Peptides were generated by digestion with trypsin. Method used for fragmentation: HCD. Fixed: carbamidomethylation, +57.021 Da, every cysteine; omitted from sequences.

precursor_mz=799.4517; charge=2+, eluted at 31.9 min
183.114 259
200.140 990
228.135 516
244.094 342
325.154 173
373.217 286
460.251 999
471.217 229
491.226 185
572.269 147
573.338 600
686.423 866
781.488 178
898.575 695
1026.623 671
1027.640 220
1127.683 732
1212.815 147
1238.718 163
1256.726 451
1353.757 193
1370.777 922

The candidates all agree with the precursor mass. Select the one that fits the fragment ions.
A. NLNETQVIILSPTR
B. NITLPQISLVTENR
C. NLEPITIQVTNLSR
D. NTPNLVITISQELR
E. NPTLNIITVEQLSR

NLNETQVIILSPTR, choice A. b and y ions that find a matching peak: 12 for A, 2 for B, 2 for C, 0 for D and 0 for E.

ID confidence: firm, 99%
Ions assigned: 200.140 -> a_2+; 228.135 -> b_2+; 244.094 -> internal NE; 325.154 -> b_3-NH3+; 373.217 -> y_3+; 460.251 -> y_4+; 471.217 -> b_4+; 572.269 -> b_5+; 573.338 -> y_5+; 686.423 -> y_6+; 781.488 -> y_7-H2O+; 898.575 -> y_8+; 1026.623 -> y_9+; 1127.683 -> y_10+; 1238.718 -> y_11-H2O+; 1256.726 -> y_11+; 1353.757 -> y_12-NH3+; 1370.777 -> y_12+